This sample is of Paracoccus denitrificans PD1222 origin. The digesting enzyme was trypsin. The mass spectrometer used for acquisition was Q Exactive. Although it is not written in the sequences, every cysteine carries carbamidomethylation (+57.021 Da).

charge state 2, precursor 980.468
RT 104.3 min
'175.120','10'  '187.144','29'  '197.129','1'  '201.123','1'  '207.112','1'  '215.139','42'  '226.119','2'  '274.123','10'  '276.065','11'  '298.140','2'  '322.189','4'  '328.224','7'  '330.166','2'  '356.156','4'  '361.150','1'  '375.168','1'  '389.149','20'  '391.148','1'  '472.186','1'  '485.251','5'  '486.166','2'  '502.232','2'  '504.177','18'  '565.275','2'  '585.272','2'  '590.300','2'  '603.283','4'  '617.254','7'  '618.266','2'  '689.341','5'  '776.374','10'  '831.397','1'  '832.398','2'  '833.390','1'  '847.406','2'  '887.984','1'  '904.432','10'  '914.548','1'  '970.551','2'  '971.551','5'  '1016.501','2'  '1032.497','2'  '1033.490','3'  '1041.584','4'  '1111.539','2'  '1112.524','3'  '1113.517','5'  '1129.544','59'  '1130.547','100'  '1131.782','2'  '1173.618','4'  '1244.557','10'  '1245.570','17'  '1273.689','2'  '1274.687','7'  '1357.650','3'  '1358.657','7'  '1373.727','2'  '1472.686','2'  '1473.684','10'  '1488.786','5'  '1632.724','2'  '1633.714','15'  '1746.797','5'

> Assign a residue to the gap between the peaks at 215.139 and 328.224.
A difference of 113.085 is observed; it matches leucine or isoleucine (L/I), residue mass 113.084.

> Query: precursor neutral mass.
1958.921 Da. Working: subtract the proton mass 1.00728 from the m/z, then multiply by 2.

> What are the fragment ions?
y1 175.120
y2 322.189
y3 485.251
y5 689.341
y6 776.374
y7 847.406
y8 904.432
y9 1032.497
y10 1129.544
y10++ 565.275
y11 1244.557
y12 1357.650
y13 1472.686
y14 1632.724
b2 215.139
b3 328.224
b5 603.283
b7 831.397
b10 1113.517
y10-H2O 1111.539
y10-NH3 1112.524
b2-H2O 197.129
b5-H2O 585.272
a2 187.144
internal-PQ 226.119
internal-LC 274.123
internal-CD 276.065
internal-LCD 389.149
internal-LLCD 502.232
internal-CDLD 504.177

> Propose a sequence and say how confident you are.
TLLCDLDPQGASGFYFR
Match confidence: very strong

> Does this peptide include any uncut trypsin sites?
No.

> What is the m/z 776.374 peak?
m/z 776.374 is assigned as y6, that is, the last 6 residues (SGFYFR), charge 1+.